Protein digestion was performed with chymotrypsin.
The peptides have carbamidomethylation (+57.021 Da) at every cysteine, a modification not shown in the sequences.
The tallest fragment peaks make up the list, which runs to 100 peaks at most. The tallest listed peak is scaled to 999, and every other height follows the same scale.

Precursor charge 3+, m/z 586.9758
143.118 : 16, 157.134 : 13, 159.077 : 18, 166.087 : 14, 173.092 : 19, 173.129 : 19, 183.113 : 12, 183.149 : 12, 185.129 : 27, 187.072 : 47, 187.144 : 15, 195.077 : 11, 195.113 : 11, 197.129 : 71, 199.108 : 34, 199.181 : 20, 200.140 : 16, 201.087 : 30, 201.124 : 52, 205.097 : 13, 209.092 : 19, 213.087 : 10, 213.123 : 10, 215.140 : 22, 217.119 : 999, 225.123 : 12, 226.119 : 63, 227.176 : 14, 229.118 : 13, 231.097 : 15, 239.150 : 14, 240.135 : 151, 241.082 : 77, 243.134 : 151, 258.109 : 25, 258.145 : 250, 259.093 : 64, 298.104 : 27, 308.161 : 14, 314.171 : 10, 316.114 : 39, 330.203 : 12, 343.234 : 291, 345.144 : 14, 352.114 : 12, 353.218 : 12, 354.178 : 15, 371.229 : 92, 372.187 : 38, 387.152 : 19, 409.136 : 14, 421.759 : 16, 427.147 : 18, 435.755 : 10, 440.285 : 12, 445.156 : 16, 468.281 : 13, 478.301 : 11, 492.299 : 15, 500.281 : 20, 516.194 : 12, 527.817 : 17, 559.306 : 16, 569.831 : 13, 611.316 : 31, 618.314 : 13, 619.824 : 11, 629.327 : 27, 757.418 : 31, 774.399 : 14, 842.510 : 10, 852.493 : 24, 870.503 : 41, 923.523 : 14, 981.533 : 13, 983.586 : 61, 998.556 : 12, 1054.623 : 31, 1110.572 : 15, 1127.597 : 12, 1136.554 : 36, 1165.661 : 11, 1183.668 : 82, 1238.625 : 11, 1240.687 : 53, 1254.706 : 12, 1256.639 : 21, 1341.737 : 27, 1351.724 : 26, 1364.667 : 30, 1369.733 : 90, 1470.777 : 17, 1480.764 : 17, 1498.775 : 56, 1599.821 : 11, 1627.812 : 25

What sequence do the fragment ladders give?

The precursor at m/z 586.9758 with charge 3+ has a neutral mass of 1757.906 Da.

b series, read from the N-terminus, beginning at a proton (1.007):
b? 372.187: +371.180 = an unresolved gap
b? 500.281: +128.094 = K
b? 629.327: +129.046 = E
b? 757.418: +128.091 = K
b? 870.503: +113.085 = L/I
b? 983.586: +113.083 = L/I
b? 1054.623: +71.037 = A
b? 1183.668: +129.045 = E
b? 1240.687: +57.019 = G
b? 1369.733: +129.046 = E
b? 1498.775: +129.042 = E
b? 1627.812: +129.037 = E
Subtracting water and the last b ion from MH+: 113.09 = L/I

Reading, N- to C-terminus: [371.180]KEKLLAEGEEEL (unresolved stretches are given as masses). Read L as L or I.

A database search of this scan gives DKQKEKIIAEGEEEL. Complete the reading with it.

DKQ accounts for the 371.180 gap (calc. 371.180).
Whole peptide: calculated 1757.905 Da, measured 1757.906.

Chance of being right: 0.99
Fragment matches: 226.12: b2-H2O, 243.13: y2-H2O, 258.11: int(AEG), 298.10: int(EGE-H2O), 314.17: int(IAE), 316.11: int(EGE), 353.22: int(EKI-H2O), 354.18: b3-H2O, 371.23: int(EKI), 372.19: b3, 387.15: int(AEGE), 435.76: b7^2, 445.16: int(EGEE), 492.30: b8^2, 500.28: b4, 527.82: b9^2, 611.32: b5-H2O, 629.33: b5, 757.42: b6, 842.51: a7, 852.49: b7-H2O, 870.50: b7, 983.59: b8, 1054.62: b9, 1165.66: b10-H2O, 1183.67: b10, 1240.69: b11, 1341.74: a12, 1351.72: b12-H2O, 1369.73: b12, 1470.78: a13, 1480.76: b13-H2O, 1498.78: b13, 1599.82: a14, 1627.81: b14